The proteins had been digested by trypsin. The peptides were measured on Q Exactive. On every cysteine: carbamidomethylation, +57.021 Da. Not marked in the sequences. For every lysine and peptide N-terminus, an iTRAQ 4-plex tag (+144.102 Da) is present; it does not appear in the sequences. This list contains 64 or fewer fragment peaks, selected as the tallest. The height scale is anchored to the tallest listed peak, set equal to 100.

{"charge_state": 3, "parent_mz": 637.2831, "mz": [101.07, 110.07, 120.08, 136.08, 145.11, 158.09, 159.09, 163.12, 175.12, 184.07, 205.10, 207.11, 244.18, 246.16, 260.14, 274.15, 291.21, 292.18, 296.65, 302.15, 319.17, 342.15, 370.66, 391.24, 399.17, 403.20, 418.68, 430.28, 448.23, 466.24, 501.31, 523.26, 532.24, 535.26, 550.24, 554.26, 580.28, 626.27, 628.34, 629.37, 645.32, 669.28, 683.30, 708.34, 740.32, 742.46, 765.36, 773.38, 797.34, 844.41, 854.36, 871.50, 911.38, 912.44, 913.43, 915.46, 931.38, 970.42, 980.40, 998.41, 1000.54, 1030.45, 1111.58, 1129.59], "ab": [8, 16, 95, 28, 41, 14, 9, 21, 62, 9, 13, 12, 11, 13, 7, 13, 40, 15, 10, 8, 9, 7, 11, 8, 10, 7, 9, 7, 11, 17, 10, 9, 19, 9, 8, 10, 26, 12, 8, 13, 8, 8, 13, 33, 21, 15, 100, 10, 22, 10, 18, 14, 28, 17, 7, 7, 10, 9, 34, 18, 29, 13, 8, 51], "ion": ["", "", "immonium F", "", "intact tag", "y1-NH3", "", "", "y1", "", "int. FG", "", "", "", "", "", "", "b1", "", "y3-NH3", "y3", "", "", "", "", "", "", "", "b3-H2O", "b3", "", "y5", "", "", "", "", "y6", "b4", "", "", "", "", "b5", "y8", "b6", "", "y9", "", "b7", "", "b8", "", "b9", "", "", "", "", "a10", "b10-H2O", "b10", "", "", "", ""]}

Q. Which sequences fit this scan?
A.
1. FSSCGGGGGSFGAGGGFGSR - 99%

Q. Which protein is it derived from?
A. Keratin, type II cytoskeletal 1 (KRT1, P04264, Homo sapiens), residues 46 to 65.

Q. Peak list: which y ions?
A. y1, y3, y5, y6, y8 and y9.

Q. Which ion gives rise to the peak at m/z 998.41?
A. mz=998.41; ion=b10; description=the first 10 residues (FSSCGGGGGS), charge 1+

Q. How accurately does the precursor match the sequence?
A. Theory gives m/z 637.2838; the error is then -1.1 ppm.